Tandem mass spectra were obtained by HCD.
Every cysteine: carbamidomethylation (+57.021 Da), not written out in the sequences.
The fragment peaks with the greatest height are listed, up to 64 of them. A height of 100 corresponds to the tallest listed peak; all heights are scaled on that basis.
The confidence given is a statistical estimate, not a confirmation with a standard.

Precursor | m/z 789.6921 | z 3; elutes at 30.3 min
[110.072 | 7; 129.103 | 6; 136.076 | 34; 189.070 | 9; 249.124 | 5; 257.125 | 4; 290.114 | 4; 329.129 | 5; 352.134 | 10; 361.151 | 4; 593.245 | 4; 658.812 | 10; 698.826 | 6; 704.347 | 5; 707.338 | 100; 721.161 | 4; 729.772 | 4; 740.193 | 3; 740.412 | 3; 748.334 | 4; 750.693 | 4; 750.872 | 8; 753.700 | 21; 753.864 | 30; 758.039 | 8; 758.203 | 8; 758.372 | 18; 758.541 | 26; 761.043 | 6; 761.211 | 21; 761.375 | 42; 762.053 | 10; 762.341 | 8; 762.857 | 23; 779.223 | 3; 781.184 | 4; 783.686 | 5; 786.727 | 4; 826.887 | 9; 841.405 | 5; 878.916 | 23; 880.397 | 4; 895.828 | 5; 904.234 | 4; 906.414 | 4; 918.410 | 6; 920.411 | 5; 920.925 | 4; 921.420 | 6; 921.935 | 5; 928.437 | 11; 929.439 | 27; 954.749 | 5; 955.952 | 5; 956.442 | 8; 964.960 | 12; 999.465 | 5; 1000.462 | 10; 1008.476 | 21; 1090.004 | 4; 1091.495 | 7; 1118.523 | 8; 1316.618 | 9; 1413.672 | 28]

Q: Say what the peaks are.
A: y5 = 704.347; y6 +H = 841.405; y7 +S = 928.437; y8 +Y = 1091.495; y10 +PQ = 1316.618; y10^2+ = 658.812; y11 +P = 1413.672; y11^2+ = 707.338; y14^2+ +SQQ = 878.916; y15^2+ +T = 929.439; y16^2+ +A = 964.960; y17^2+ +S = 1008.476; y18^2+ +Y = 1090.004; y19^2+ +G = 1118.523; b2 +MG = 189.070; b3 +Y = 352.134; y11-17^2+ = 698.826; y12-17^2+ = 762.857; y13-17^2+ = 826.887; y15-17^2+ = 920.925; y16-18^2+ = 955.952; y16-17^2+ = 956.442; y17-18^2+ = 999.465; b6-18 = 593.245; prec-18^3+ = 783.686; int(QQ) = 257.125; immonium H = 110.072; immonium Y = 136.076; y15-17^2+ 13C = 921.420

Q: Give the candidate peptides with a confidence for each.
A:
1. MGYSATSQQPPQYSHQTHRY, probability 0.99

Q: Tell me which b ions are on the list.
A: b2 and b3.